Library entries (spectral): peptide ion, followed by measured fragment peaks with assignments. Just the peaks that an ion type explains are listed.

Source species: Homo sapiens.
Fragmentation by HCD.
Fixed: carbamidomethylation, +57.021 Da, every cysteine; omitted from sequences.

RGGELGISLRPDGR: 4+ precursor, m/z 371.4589
102.055,4% = immonium E
112.087,9% = immonium R-NH3
143.118,33% = int LG-CO
157.109,5% = y1-H2O
158.091,3% = y1-NH3
171.113,7% = int LG
173.129,25% = int IS-CO
175.119,5% = y1
197.103,4% = b2-NH3
201.124,8% = int IS
215.115,4% = y2-NH3
232.141,80% = y2
243.156,6% = a3
258.143,3% = int GIS
271.152,18% = b3
300.666,5% = y5++
357.208,11% = y6++
383.165,5% = b4-NH3
400.194,100% = b4
400.722,93% = y7++
427.191,4% = y4-NH3
444.220,24% = y4
457.265,16% = y8++
485.283,8% = a5
485.775,45% = y9++
513.279,9% = b5
542.307,15% = a6
552.287,7% = b6-H2O
570.300,50% = b6
583.297,9% = y5-NH3
696.383,3% = y6-NH3
783.413,9% = y7-NH3
Match probability: 0.99

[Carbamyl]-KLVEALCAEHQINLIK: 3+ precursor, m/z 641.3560
133.042,26% = immonium C(cam)
147.113,100% = y1
172.108,14% = b1
242.185,14% = y2-H2O
257.160,14% = b4++
260.196,48% = y2
267.181,40% = b2-H2O
268.165,27% = b2-NH3
285.192,24% = b2
300.154,46% = int VEA
367.234,26% = b3-NH3
373.281,11% = y3
413.241,12% = int LVEA
433.265,23% = y7++
487.324,27% = y4
493.254,14% = int HQIN
600.411,26% = y5
613.321,23% = y10++
653.317,35% = b11-NH3++
669.865,12% = y11++
711.444,10% = y6-NH3
728.463,13% = y6
766.879,31% = b13-NH3++
769.901,27% = y13++
819.432,13% = y14++
865.530,48% = y7
994.571,13% = y8
1065.606,34% = y9
1225.625,14% = y10
Match probability: 0.99